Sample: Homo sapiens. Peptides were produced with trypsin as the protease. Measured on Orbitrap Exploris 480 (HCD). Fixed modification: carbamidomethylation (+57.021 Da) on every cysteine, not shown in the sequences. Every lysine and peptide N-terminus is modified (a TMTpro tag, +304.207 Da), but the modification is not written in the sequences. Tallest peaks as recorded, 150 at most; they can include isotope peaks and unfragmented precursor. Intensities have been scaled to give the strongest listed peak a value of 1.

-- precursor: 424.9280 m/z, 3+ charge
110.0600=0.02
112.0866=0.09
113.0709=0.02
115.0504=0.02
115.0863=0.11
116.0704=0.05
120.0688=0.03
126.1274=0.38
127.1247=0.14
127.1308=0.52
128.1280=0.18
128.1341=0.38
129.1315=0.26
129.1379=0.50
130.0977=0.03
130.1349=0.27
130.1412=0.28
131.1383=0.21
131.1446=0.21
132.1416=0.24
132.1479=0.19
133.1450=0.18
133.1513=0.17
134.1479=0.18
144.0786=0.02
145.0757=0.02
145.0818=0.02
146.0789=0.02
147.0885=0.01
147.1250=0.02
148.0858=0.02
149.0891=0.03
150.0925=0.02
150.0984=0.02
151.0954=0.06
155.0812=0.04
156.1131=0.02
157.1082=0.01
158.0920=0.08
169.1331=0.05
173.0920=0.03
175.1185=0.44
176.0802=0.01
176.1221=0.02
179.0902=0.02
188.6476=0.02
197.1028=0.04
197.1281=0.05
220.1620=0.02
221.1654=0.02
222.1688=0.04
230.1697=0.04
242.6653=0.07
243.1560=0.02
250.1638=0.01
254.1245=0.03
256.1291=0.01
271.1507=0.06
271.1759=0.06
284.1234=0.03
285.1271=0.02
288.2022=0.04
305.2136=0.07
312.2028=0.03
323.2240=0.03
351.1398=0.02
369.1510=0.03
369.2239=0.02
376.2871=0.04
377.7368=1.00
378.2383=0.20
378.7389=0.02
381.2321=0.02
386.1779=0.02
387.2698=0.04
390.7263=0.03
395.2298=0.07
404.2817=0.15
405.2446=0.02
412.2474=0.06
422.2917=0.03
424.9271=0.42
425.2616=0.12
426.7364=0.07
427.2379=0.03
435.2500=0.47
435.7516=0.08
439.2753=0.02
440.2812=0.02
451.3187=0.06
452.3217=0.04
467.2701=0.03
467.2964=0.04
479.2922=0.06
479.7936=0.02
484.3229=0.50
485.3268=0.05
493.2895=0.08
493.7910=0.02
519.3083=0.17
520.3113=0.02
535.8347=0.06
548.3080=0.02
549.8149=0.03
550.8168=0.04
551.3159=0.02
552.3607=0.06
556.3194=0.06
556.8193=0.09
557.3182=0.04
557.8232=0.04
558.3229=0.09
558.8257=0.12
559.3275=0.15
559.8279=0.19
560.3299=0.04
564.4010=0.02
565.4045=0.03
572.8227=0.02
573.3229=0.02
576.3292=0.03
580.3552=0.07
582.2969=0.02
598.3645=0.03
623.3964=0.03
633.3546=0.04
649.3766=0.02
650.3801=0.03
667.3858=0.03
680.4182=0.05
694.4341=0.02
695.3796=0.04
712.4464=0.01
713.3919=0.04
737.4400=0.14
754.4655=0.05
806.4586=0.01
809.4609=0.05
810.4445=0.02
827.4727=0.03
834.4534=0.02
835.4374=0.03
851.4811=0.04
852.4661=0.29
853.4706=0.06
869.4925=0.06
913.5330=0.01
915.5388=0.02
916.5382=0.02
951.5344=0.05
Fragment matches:
112.09  imm. R-NH3
115.05  internal GG
126.13  reporter ion
127.12  reporter ion
127.13  reporter ion
128.13  reporter ion
128.13  reporter ion
129.13  reporter ion
129.14  reporter ion
130.13  reporter ion
130.14  reporter ion
131.14  reporter ion
131.14  reporter ion
132.14  reporter ion
132.15  reporter ion
133.15  reporter ion
133.15  reporter ion
134.15  reporter ion
157.11  y1-H2O
158.09  y1-NH3
169.13  internal PV-CO
175.12  y1
176.12  y1 13C
197.13  internal PV
242.67  y4++
271.15  internal GGR
271.18  y2-NH3
288.20  y2
305.21  intact tag
312.20  y5-NH3++
369.22  y7-NH3++
376.29  a1
377.74  y7++
378.24  y7++ 13C
378.74  y7++ 13C2
386.18  internal N[Deamidated]GGR
387.27  y3
395.23  b5++
404.28  b1
424.93  precursor+++
425.26  precursor+++ 13C
426.74  y8-NH3++
427.24  y8-NH3++ 13C
435.25  y8++
435.75  y8++ 13C
467.30  y4-NH3
484.32  y4
485.33  y4 13C
493.29  b7++
493.79  b7++ 13C
519.31  b2
520.31  b2 13C
558.32  b3-H2O
576.33  b3
623.40  y5-NH3
633.35  b4
680.42  y6-NH3
737.44  y7-NH3
754.47  y7
852.47  y8-NH3
853.47  y8-NH3 13C
869.49  y8
Candidates, best first:
  VN[Deamidated]GGRPVLR (very strong)
Molecular formula: C49[13C]7H98N16[15N]2O15 | Monoisotopic mass: 1271.7635 Da | Precursor error: -1.0 ppm | Matched intensity: 77% | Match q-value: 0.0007 | Source protein: Basement membrane-specific heparan sulfate proteoglycan core protein (HSPG2, P98160) | Protein positions: 4029-4037 | Species: Homo sapiens | Stretches of unproven order: none